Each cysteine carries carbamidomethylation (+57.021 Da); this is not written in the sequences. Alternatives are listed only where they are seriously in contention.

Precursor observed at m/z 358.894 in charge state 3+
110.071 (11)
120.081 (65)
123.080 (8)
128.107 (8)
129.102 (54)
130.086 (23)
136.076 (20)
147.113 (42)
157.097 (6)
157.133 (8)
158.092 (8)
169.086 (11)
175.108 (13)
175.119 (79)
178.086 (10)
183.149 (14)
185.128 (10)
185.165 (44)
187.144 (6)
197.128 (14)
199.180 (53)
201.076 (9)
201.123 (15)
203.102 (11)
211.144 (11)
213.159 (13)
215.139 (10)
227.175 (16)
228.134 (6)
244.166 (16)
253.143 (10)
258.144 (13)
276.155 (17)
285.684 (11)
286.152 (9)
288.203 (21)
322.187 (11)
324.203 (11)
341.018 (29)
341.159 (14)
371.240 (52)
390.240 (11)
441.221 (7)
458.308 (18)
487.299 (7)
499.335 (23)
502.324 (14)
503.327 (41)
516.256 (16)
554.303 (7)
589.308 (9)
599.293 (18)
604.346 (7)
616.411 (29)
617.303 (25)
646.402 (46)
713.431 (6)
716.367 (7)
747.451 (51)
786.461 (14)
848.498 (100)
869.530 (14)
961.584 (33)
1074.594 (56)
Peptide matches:
- LITTFKPVR - almost certain, 99%
Calculated mass: 1073.6597 Da
Bonds covered: 7 of 8
Precursor neutral mass: 1073.660 Da
Fragment ions:
- y1, 175.12
- y3, 371.24
- y4, 499.34
- y5, 646.40
- y6, 747.45
- y7, 848.50
- y8, 961.58
- b2, 227.18
- y1-NH3, 158.09
- a2, 199.18
- imm F, 120.08

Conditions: The sample was taken from Nicotiana benthamiana. Sample details: material: leaf nuclear fractions and isolated Cajal bodies; extract: fluorescence-activated sorted nuclei and particles, crosslink reversed; method: label-free, Orbitrap Exploris 480, top20 HCD; pooled peak list. Proteolytic enzyme: trypsin. These are deconvoluted peaks, so an ion of higher charge, the precursor included, can appear at its 1+ m/z.